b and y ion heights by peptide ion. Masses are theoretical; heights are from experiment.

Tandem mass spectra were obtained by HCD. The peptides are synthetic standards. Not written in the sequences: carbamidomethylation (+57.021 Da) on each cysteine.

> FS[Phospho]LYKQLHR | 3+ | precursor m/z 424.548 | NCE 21
156.593 <4> y2++
175.119 <46> y1
213.135 <7> y3++
277.164 <19> y4++
312.178 <60> y2
315.074 <20> b2
341.211 <38> y5++
360.162 <4> b5++
422.743 <100> y6++
425.262 <55> y3
428.158 <3> b3
479.285 <95> y7++
549.263 <3> b8++
553.320 <60> y4
562.784 <68> y8++
591.221 <2> b4
681.415 <19> y5
719.316 <4> b5
844.479 <4> y6
847.375 <2> b6

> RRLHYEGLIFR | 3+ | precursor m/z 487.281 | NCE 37
157.108 <17> b2++
175.119 <100> y1
282.180 <9> b4++
313.210 <3> b2
322.187 <14> y2
426.294 <2> b3
435.271 <16> y3
449.245 <3> y7++
456.744 <28> b7++
513.286 <49> b8++
517.775 <4> y8++
548.355 <9> y4
563.352 <4> b4
569.828 <21> b9++
605.377 <65> y5
643.362 <6> b10++
652.367 <11> y10++
734.420 <48> y6
897.483 <29> y7
1025.564 <2> b8
1034.542 <5> y8
1147.626 <3> y9

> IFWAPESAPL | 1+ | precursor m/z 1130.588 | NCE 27
229.155 <20> y2
261.160 <11> b2
300.192 <4> y3
447.239 <39> b3
518.276 <47> b4
613.319 <100> y6
615.329 <5> b5
684.356 <19> y7
744.372 <6> b6
831.404 <21> b7
902.441 <69> b8
999.493 <5> b9